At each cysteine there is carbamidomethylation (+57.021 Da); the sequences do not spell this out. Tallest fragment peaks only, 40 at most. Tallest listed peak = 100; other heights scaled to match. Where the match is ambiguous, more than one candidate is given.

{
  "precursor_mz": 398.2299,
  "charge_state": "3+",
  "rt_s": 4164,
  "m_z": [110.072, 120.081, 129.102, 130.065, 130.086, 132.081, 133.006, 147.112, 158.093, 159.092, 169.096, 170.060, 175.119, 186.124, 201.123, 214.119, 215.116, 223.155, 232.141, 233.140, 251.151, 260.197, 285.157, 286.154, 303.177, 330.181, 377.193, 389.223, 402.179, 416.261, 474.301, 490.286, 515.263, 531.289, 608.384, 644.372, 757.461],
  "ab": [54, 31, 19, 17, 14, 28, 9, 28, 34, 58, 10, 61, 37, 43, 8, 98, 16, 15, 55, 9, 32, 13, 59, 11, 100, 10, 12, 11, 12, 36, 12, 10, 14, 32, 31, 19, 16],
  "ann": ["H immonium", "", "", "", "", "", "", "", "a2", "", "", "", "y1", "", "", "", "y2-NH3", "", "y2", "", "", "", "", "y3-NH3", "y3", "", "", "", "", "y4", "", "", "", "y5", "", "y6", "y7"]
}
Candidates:
1. NALHLLDIAGR | 99%
Modifications: none
Formula: C52H89N17O15
Error: -3.8 ppm
Explained intensity: 38%
Cleavages seen: 7 of 10
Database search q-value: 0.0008
From protein: Inosine nucleosidase (LOC101262693, A0A3Q7J671)
Protein positions: 51-61
Taxon: Solanum lycopersicum
Precursor neutral mass: 1191.668 Da
Stretches of unproven order: N1-H4

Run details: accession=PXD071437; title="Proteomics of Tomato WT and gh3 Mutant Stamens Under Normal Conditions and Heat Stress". Sample source (organism): Solanum lycopersicum. Digestion was done with trypsin. These spectra were measured on Q Exactive.